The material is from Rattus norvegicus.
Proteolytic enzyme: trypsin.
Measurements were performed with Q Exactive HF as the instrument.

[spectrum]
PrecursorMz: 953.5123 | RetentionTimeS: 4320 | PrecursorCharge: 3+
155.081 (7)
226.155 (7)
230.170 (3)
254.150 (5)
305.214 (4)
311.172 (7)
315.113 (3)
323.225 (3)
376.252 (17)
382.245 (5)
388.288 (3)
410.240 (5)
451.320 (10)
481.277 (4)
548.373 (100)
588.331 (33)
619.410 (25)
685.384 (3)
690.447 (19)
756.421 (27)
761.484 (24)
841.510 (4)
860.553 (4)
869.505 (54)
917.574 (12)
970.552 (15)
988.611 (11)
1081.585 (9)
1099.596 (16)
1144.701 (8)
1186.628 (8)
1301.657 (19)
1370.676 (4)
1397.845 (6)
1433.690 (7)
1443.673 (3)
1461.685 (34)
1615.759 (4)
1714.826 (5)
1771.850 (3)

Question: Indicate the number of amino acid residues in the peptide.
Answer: Residues: 24.

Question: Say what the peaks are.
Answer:
int. PG	155.081
int. PGV	254.150
intact tag	305.214
int. PGVG	311.172
int. C(+57.02)PG	315.113
b1	376.252
int. PGVGV	410.240
y1	451.320
int. PGVGVA	481.277
y2	548.373
b3	588.331
y3	619.410
b4	685.384
y4	690.447
b5	756.421
y5	761.484
a6	841.510
y6	860.553
b6	869.505
y7	917.574
b7	970.552
y8	988.611
b8-18	1081.585
b8	1099.596
y10	1144.701
b9	1186.628
b10	1301.657
y13	1397.845
a11	1433.690
b11-18	1443.673
b11	1461.685
b13	1615.759
b14	1714.826
b15	1771.850

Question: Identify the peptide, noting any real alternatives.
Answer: (+304.21)-APDPAITESDC(+57.02)PGVGVAGVAAAPK(+304.21) (secure)

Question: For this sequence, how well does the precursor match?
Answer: Expected m/z 953.5120; deviation +0.3 ppm.

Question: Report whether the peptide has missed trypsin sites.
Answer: No missed cleavages.

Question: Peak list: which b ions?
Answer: b1, b3, b4, b5, b6, b7, b8, b9, b10, b11, b13, b14 and b15.